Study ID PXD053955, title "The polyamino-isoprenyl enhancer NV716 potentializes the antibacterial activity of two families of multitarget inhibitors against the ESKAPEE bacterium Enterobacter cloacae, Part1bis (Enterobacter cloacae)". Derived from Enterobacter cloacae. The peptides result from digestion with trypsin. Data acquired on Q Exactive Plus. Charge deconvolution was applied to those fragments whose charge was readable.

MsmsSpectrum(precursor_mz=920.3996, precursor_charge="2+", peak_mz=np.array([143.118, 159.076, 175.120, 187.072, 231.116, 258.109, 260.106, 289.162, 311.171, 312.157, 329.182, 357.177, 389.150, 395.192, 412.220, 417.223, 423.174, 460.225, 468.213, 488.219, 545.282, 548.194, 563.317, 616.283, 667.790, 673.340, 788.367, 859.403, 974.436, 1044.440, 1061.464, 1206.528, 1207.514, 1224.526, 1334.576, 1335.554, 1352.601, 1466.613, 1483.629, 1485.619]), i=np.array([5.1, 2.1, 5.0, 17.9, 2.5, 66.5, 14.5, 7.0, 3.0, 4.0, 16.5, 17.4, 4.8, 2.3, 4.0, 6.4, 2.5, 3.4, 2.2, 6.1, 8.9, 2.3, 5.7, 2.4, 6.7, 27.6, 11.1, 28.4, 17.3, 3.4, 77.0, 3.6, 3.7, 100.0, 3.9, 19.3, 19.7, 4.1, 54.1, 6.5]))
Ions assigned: 175.120: y1 +R | 289.162: y2 +N | 417.223: y3 +Q | 545.282: y4 +Q | 673.340: y5 +Q | 788.367: y6 +D | 859.403: y7 +A | 974.436: y8 +D | 1061.464: y9 +S | 1224.526: y10 +Y | 1483.629: y12 +MQ | 187.072: b2 +GE | 258.109: b3 +A | 357.177: b4 +V | 488.219: b5 +M | 616.283: b6 +Q | 1044.440: y9-NH3 | 1206.528: y10-H2O | 1334.576: y11-H2O | 1335.554: y11-NH3 | 667.790: y11-H2O 2+ | 1466.613: y12-NH3 | 159.076: a2 | 329.182: a4 | 460.225: a5 | 231.116: VM internal | 260.106: MQ internal | 423.174: MQY internal | 1207.514: y10-H2O 13C
Suggested sequence: GEAVMQYSDADQQQNR [99%]
Mods: none | Calculated mass: 1838.7853 Da | Precursor mass error: -0.4 ppm | Intensity explained: 90% | Backbone bonds with an ion: 14 of 15 | Source protein: tRNA 5-methylaminomethyl-2-thiouridine biosynthesis bifunctional protein MnmC (mnmC, A0A7H8UHX3) | Position in protein: 523-538 | Precursor neutral mass: 1838.785 Da | Stretches of unproven order: G1-E2